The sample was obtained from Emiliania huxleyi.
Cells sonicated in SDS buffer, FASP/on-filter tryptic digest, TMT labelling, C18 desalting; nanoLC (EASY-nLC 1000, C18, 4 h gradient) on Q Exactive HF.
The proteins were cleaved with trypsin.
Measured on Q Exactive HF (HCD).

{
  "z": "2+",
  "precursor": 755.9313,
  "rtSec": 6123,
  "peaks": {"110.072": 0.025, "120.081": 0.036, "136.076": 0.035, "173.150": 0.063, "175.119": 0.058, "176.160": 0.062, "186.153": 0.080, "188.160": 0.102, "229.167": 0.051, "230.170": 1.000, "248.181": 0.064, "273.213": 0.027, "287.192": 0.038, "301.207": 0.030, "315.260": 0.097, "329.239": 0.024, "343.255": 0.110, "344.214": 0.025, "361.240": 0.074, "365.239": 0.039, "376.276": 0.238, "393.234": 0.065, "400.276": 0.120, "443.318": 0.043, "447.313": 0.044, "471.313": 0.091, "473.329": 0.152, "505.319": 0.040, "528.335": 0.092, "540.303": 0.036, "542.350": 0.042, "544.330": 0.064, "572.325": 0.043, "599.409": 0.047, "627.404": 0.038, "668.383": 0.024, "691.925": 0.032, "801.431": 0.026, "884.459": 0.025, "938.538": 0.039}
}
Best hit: (tmt)-LGAGVESYEK(tmt) (prob. 99%)
Elemental formula: C62[13C]8H113N13[15N]2O21 | Intensity explained: 60% | Bond coverage: 8 of 9 | Source protein: Zeaxanthin epoxidase (EMIHUDRAFT_456674, R1F3Y4) | Protein positions: 179-188 | Order not shown by the fragments: E6-S7
Fragment annotation: 376.276 y1; 505.319 y2; 668.383 y3; 884.459 y5; 343.255 b1; 400.276 b2; 471.313 b3; 528.335 b4; 627.404 b5; 315.260 a1; 443.318 a3; 599.409 a5; 136.076 imm. Y; 230.170 intact tag